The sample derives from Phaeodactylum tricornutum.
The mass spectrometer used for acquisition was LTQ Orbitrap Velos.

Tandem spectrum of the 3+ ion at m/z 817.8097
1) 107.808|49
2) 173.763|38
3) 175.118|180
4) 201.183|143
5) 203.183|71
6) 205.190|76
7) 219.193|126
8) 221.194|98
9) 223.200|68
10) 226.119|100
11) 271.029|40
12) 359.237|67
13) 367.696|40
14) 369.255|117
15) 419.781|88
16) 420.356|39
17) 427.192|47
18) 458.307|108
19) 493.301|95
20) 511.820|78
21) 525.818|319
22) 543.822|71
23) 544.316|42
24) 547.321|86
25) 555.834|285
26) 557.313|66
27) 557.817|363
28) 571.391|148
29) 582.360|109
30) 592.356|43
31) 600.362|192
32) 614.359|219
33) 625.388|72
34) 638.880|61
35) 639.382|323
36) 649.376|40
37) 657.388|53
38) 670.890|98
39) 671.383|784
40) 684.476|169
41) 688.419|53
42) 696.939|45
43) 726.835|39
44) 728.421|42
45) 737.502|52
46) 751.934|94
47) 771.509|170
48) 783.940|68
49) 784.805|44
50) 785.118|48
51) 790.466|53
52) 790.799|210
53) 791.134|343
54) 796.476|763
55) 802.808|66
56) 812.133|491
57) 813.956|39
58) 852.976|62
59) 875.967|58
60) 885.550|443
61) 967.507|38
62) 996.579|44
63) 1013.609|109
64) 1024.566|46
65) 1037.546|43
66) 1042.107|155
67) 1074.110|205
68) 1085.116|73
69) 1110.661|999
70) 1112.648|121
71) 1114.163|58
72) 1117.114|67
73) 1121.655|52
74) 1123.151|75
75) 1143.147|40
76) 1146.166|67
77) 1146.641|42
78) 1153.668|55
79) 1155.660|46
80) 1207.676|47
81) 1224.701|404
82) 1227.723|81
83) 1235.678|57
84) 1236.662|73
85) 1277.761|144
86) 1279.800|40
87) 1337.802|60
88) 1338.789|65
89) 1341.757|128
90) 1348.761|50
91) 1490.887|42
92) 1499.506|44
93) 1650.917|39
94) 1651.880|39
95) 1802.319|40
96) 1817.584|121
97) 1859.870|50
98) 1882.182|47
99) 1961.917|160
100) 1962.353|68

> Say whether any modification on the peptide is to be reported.
Yes. Present: an iTRAQ 8-plex tag on the N-terminus, an iTRAQ 8-plex tag on K1 and oxidation on M3.

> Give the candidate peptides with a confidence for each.
- (itraq8)-K(itraq8)TM(ox)EINPQNSIIVALR 99%

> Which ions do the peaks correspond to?
175.118 [y1] | 226.119 [int PQ] | 359.237 [y3] | 369.255 [b1++] | 419.781 [b2++] | 427.192 [int PQNS] | 458.307 [y4] | 493.301 [b3++] | 547.321 [y10-NH3++] | 555.834 [y10++] | 557.817 [b4++] | 571.391 [y5] | 614.359 [b5++] | 671.383 [b6++] | 684.476 [y6] | 737.502 [b1] | 771.509 [y7] | 783.940 [b8++] | 796.476 [parent-CH4SO+++] | 812.133 [parent-NH3+++] | 875.967 [b10-NH3++] | 885.550 [y8] | 996.579 [y9-NH3] | 1013.609 [y9] | 1074.110 [b14-NH3++] | 1110.661 [y10] | 1207.676 [y11-NH3] | 1224.701 [y11] | 1227.723 [b5] | 1277.761 [b6-CH4SO] | 1337.802 [y12] | 1338.789 [y12 isotope] | 1341.757 [b6] | 1650.917 [y15-CH4SO]

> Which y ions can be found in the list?
y1, y3, y4, y5, y6, y7, y8, y9, y10, y11 and y12.

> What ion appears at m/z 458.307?
m/z 458.307 is labelled y4, which refers to the last 4 residues (VALR), charge 1+.

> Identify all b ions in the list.
b1, b2, b3, b4, b5, b6 and b8.